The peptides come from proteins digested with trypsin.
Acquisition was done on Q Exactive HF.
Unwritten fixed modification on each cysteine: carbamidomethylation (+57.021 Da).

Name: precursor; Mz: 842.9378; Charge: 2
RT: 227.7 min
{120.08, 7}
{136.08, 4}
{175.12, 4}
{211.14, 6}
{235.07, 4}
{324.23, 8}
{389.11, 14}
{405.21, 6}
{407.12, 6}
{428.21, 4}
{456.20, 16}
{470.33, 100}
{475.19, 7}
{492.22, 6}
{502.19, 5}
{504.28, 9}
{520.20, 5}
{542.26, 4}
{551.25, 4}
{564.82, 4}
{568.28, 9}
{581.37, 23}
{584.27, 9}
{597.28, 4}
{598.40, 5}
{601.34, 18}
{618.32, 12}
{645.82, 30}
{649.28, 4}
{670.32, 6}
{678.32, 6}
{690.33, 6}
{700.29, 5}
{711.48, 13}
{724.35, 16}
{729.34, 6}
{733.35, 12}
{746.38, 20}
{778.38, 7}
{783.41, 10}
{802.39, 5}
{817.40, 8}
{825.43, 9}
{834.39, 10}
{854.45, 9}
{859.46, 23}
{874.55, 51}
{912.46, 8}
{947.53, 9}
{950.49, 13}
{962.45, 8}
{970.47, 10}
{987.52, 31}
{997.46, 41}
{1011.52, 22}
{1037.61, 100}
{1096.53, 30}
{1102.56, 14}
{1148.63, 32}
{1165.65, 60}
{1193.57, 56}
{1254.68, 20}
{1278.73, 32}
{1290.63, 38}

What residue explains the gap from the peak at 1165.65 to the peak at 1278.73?
Gap: 113.08 | Match: leucine or isoleucine (L/I) | Residue mass: 113.08

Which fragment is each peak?
136.08 (imm. Y); 211.14 (int(PL)); 235.07 (int(SM[+15.9949])); 324.23 (int(PLL)); 389.11 (b4-H2O); 405.21 (int(LQY)); 407.12 (b4); 470.33 (y4); 492.22 (a5); 502.19 (b5-H2O); 520.20 (b5); 568.28 (int(LQYY)); 581.37 (y5-NH3); 584.27 (b6-CH4SO); 598.40 (y5); 711.48 (y6); 874.55 (y7); 1037.61 (y8); 1148.63 (y9-NH3); 1165.65 (y9); 1278.73 (y10)

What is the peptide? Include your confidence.
  GDSM[+15.9949]LQYYLQPLLK: very strong

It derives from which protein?
acid phosphatase (BN1205_070530, A0A0F7VDV9, Toxoplasma gondii), residues 267 to 280.

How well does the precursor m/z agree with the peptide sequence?
Error +4.1 ppm vs. calculated m/z 842.9344.

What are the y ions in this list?
y4, y5, y6, y7, y8, y9 and y10.